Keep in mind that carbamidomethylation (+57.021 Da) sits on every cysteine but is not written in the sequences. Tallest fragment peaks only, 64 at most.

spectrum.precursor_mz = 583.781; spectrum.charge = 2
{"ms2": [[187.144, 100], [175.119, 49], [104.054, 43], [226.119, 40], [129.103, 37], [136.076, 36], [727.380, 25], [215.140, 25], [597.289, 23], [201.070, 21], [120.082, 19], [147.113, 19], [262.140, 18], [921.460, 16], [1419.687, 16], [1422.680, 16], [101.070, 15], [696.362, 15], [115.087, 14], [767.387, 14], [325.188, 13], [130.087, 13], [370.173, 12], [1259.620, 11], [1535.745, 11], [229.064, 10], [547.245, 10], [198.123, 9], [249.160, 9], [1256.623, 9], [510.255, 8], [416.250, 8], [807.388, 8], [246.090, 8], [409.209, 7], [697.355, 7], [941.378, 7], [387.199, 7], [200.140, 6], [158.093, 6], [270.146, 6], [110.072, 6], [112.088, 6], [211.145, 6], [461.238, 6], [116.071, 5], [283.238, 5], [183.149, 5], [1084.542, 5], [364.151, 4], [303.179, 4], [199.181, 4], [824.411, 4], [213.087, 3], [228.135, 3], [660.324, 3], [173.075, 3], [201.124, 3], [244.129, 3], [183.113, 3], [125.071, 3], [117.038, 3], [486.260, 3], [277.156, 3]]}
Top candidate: MNPQVSTFDK 0.99
Modifications: none
Theoretical neutral mass: 1165.5438 Da
Matched intensity: 34%
Backbone bonds with an ion: 8 of 9
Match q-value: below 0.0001
Measured neutral mass: 1165.547 Da
Fragment assignments:
m/z 104.054: Imm-M
m/z 129.103: y1-H2O
m/z 597.289: y5
m/z 120.082: Imm-F
m/z 147.113: y1
m/z 262.140: y2
m/z 921.460: y8
m/z 101.070: Imm-Q
m/z 696.362: y6
m/z 325.188: internal-PQV
m/z 130.087: y1-NH3
m/z 229.064: b2-NH3
m/z 510.255: y4
m/z 807.388: y7-NH3
m/z 246.090: b2
m/z 409.209: y3
m/z 461.238: y8²⁺
m/z 364.151: internal-TFD
m/z 824.411: y7
m/z 244.129: y2-H2O

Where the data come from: Sample details: material: cell pellet. The protein sample was treated with trypsin for digestion. Recorded on Q Exactive.